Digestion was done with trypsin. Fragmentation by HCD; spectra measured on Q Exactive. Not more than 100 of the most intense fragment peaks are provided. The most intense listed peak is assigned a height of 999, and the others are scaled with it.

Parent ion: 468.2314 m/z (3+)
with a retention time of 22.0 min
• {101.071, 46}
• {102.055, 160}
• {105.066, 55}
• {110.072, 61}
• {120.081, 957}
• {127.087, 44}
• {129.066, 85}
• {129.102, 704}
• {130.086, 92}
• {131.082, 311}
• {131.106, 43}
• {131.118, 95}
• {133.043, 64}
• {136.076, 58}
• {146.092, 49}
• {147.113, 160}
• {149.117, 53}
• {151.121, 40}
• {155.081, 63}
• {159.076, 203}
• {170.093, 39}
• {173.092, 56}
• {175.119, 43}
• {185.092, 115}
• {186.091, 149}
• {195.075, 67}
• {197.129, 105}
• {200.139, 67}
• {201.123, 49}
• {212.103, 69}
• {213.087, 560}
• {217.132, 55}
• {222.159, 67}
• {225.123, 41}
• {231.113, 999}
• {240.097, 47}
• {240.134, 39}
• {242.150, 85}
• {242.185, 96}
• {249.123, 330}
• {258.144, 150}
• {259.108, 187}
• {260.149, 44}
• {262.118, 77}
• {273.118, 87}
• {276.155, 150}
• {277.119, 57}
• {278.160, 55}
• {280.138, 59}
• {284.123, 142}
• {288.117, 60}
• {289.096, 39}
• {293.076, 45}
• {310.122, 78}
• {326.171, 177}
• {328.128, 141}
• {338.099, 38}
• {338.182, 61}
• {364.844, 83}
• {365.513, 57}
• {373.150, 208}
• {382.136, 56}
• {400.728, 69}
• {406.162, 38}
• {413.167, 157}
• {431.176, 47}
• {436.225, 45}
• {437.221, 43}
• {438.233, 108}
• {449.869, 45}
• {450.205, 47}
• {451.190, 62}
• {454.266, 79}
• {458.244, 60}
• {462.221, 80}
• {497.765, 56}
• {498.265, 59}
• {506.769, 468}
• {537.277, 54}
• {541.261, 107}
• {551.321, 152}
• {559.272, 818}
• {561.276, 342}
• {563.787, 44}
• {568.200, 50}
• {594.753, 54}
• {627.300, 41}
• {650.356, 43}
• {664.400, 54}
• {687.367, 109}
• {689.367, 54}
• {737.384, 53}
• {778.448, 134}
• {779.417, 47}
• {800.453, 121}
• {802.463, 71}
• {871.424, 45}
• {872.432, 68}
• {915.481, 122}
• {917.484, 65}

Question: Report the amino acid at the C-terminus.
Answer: Lysine [K].

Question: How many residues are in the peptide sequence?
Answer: Residue count: 12.

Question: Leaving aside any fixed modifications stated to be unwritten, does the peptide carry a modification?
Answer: Negative.

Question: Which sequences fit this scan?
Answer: EFNPDLKPGEEK
Assignment confidence: almost certain

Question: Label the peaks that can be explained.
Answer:
| m/z | ion |
|---|---|
| 102.055 | a1 |
| 120.081 | imm. F |
| 129.102 | y1-H2O |
| 130.086 | y1-NH3 |
| 147.113 | y1 |
| 249.123 | a2 |
| 258.144 | y2-H2O |
| 259.108 | b2-H2O |
| 276.155 | y2 |
| 277.119 | b2 |
| 280.138 | y5++ |
| 284.123 | internal PGE |
| 326.171 | internal PDL |
| 338.182 | y9+++ |
| 373.150 | b3-H2O |
| 400.728 | y7++ |
| 413.167 | internal PGEE |
| 454.266 | internal PDLK |
| 458.244 | y8++ |
| 462.221 | y4 |
| 497.765 | y9-H2O++ |
| 498.265 | y9-H2O++ iso1 |
| 506.769 | y9++ |
| 541.261 | y5-H2O |
| 551.321 | internal PDLKP |
| 559.272 | y5 |
| 563.787 | y10++ |
| 687.367 | y6 |
| 800.453 | y7 |
| 915.481 | y8 |